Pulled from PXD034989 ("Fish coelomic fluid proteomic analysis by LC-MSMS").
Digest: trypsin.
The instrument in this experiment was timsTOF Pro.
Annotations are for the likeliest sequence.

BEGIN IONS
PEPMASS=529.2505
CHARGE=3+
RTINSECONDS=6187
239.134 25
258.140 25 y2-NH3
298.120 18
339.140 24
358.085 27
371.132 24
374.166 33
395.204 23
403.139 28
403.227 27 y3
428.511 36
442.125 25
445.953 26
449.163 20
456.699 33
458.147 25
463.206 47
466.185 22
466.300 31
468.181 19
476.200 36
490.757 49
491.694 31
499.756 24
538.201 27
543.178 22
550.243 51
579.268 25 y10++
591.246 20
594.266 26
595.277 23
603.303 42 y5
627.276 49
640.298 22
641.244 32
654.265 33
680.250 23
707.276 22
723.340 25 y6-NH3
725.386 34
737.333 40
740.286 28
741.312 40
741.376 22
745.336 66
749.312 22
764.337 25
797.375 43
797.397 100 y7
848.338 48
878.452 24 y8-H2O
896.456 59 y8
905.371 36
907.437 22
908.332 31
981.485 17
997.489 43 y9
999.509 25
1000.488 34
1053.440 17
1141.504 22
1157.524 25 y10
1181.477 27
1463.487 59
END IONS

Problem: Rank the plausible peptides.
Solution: IEWC[Carbamidomethyl]TVGHAEQQK [99%]

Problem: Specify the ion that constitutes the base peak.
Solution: For m/z 797.397, the assignment is y7: the last 7 residues (GHAEQQK), charge 1+.

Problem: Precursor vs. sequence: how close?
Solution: Expected m/z 529.2524; deviation -3.7 ppm.

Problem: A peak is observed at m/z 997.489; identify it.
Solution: m/z 997.489 is y9: the last 9 residues (TVGHAEQQK), charge 1+.

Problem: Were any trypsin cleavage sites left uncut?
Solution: It has none.